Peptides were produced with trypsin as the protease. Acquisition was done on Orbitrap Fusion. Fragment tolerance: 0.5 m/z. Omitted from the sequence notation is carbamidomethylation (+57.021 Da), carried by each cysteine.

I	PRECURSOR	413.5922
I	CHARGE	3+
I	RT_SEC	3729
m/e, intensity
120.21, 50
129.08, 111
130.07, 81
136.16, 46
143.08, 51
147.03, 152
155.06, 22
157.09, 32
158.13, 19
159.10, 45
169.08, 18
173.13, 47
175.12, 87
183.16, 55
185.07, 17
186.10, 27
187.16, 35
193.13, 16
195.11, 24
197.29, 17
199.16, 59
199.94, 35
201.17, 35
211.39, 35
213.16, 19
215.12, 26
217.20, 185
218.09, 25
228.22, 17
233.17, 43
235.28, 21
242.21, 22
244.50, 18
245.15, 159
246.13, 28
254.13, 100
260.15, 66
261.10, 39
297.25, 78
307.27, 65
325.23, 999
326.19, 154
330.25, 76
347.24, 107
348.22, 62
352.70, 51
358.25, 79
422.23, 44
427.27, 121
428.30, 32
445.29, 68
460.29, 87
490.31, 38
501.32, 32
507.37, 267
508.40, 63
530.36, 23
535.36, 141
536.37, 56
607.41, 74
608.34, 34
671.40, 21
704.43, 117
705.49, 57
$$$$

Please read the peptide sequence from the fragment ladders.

The precursor ion at m/z 413.5922 carries charge 3+, so its neutral mass is 1237.755 Da.

y-ion ladder, read starting at the C-terminus, from H2O plus a proton (19.018):
y1 147.03: +128.01 = K/Q
y2 260.15: +113.12 = L/I
y3 347.24: +87.09 = S
y4 460.29: +113.05 = L/I
y5 607.41: +147.12 = F
y6 704.43: +97.02 = P
Remaining mass between the last y ion and MH+: 534.33 = unidentified residues

b ions in order from the N-terminus, measured from a proton (1.007):
b2 254.13: +253.12 = maybe P + R; order not shown
b3 325.23: +71.10 = A
b4 422.23: +97.00 = P
b5 535.36: +113.13 = L/I

From these steps alone: [gap 253.12]APLPFLSL(K/Q). Mass does not tell L from I, so L stands for either.

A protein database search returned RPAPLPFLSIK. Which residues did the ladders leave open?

253.12 = RP (calculated 253.154)
Total: 1237.755 Da calculated, 1237.755 Da from the precursor.

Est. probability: 99%
Marked peaks:
147.03 y1
260.15 y2
347.24 y3
460.29 y4
607.41 y5
704.43 y6
352.70 y6 2+
254.13 b2
325.23 b3
422.23 b4
535.36 b5
490.31 b9 2+
242.21 y2-H2O
330.25 y3-NH3
297.25 a3
129.08 a1 or y1-H2O
536.37 b5 iso1
608.34 y5 iso1
705.49 y6 iso1